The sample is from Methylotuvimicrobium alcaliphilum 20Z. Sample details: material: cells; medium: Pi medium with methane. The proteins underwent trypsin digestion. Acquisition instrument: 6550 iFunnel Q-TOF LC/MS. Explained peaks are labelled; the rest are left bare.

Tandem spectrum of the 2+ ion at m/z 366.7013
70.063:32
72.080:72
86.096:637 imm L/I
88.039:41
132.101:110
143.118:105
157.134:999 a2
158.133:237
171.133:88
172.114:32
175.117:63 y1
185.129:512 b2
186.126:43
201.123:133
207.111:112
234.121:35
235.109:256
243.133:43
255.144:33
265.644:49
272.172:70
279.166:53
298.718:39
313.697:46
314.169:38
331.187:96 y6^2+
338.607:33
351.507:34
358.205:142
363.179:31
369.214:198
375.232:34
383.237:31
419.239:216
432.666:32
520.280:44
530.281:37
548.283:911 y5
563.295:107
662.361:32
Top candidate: AITGTNR
Conf.: more likely than not, 70%
Observed mass: 731.388 Da